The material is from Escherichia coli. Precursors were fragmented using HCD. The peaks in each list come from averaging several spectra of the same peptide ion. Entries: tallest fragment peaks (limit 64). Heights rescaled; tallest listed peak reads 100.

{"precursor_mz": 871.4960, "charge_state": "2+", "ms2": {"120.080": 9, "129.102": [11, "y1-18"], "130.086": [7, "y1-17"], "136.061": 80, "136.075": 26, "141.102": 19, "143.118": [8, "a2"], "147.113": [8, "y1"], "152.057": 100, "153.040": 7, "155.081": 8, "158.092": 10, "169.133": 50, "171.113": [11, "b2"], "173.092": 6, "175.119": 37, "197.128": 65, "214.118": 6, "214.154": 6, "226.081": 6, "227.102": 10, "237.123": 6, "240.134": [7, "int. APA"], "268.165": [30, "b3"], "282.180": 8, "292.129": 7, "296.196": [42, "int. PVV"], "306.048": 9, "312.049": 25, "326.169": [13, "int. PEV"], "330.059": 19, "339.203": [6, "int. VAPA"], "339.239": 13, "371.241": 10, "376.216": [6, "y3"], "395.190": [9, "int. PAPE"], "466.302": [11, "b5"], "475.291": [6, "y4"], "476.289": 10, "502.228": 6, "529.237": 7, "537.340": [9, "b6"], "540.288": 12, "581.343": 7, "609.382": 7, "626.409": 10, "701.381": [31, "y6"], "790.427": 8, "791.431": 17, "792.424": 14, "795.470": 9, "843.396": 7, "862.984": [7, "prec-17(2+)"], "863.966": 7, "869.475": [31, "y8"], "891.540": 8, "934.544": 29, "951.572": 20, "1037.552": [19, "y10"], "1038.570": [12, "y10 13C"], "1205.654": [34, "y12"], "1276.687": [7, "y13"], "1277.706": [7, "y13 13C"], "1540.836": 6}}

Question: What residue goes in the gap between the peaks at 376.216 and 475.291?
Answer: The residue mass of valine (V) is 99.068, which matches the gap of 99.075.

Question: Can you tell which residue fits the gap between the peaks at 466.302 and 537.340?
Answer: They sit 71.038 apart, and that matches alanine (A) (residue mass 71.037).

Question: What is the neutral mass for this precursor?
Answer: From (m/z − 1.00728) × 2 we get 1740.977 Da.

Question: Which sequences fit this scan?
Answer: VAPVVAPAPAPAPEVQTK
ID confidence: 0.99

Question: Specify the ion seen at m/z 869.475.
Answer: The signal at m/z 869.475 corresponds to y8, namely the last 8 residues (PAPEVQTK), charge 1+.